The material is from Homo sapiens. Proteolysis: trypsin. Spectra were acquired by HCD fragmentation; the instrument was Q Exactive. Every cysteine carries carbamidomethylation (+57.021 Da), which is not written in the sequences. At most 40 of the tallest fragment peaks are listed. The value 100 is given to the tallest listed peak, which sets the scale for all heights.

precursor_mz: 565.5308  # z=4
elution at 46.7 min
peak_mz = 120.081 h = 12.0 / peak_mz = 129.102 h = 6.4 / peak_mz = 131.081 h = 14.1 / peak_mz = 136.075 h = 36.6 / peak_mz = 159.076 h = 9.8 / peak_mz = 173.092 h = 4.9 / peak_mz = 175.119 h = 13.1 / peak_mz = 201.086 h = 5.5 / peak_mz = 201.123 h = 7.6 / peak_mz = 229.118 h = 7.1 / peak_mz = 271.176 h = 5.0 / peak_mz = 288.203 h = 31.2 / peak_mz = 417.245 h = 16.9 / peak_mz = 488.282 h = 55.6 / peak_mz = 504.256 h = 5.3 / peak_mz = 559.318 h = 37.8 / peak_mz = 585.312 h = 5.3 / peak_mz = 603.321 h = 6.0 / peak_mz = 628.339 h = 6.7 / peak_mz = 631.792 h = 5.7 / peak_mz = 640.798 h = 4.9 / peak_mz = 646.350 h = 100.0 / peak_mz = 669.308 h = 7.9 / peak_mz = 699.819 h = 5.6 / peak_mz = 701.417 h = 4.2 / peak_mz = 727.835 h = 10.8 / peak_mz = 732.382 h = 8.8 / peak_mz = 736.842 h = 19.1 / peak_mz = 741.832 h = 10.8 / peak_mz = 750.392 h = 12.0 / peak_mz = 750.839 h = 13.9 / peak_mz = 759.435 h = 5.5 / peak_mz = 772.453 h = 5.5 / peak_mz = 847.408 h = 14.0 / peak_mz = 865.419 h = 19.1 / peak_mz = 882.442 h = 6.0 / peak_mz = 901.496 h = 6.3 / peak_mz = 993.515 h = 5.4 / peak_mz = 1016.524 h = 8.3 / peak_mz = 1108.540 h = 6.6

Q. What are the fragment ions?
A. 175.12 [y1 +R] | 288.20 [y2 +L] | 417.25 [y3 +E] | 488.28 [y4 +A] | 559.32 [y5 +A] | 646.35 [y6 +S] | 759.44 [y7 +I] | 201.09 [b2 +EA] | 504.26 [b4 +FR] | 603.32 [b5 +V] | 750.39 [b6 +F] | 865.42 [b7 +D] | 993.52 [b8 +K] | 1108.54 [b9 +D] | 640.80 [b11++ +GN[Deamidated]] | 669.31 [b12++ +G] | 750.84 [b13++ +Y] | 271.18 [y2-NH3] | 628.34 [y6-H2O] | 585.31 [b5-H2O] | 732.38 [b6-H2O] | 847.41 [b7-H2O] | 631.79 [b11-H2O++] | 741.83 [b13-H2O++] | 173.09 [a2] | 131.08 [int. SA-CO] | 159.08 [int. SA] | 201.12 [int. IS] | 120.08 [immonium F] | 136.08 [immonium Y]

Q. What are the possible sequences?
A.
  EAFRVFDKDGN[Deamidated]GYISAAELR, 0.95

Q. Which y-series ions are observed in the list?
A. y1, y2, y3, y4, y5, y6 and y7.

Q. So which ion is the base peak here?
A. mz=646.350; ion=y6; description=the last 6 residues (SAAELR), charge 1+

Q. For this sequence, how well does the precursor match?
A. The calculated m/z is 565.5315, so the error is -1.2 ppm.